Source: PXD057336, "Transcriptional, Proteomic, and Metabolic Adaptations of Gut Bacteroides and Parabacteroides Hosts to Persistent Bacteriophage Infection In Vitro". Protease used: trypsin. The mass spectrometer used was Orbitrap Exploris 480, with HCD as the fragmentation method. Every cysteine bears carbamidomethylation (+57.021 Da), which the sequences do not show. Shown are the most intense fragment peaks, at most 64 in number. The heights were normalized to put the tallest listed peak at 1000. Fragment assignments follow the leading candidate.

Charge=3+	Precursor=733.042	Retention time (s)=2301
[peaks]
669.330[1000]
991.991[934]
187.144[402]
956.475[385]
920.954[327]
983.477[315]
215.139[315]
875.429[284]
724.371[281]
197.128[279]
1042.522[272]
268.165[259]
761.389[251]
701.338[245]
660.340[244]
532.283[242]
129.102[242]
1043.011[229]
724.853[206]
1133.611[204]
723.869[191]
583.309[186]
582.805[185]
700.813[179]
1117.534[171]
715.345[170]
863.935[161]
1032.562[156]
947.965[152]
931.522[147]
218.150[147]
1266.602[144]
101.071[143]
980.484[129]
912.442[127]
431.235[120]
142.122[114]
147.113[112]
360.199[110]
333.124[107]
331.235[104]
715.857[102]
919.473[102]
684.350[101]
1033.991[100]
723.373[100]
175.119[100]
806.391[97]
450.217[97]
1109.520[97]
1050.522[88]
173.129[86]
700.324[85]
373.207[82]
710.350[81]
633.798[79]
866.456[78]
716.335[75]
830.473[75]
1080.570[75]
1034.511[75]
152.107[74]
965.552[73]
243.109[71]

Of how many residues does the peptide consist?
21 residues.

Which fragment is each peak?
- y1+, 175.119
- y3+, 360.199
- y4+, 431.235
- y5+, 532.283
- y6+, 660.340
- y7+, 761.389
- y8+, 875.429
- y10+, 1117.534
- y16++, 863.935
- y17++, 920.954
- y18++, 956.475
- y19++, 991.991
- y20++, 1042.522
- b2+, 215.139
- b10+, 965.552
- b11+, 1080.570
- b19++, 947.965
- y13-NH3++, 700.324
- y17-NH3++, 912.442
- y19-NH3++, 983.477
- y20-NH3++, 1033.991
- b2-H2O+, 197.128
- b3-H2O+, 268.165
- b14-NH3++, 710.350
- a2+, 187.144
- internal-NQ, 243.109
- Q immonium, 101.071

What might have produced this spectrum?
LTAANGRPIADNQNTQTAGQR
Certainty: 0.99
Runners-up: none

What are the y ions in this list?
y1, y3, y4, y5, y6, y7, y8, y10, y16, y17, y18, y19 and y20.

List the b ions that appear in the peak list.
b2, b10, b11 and b19.

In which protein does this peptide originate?
Catalase (DWZ32_19950, A0A3E4L2N4, Bacteroides intestinalis), residues 6 to 26; number of other genes with the same peptide: 1.

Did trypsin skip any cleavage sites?
Zero.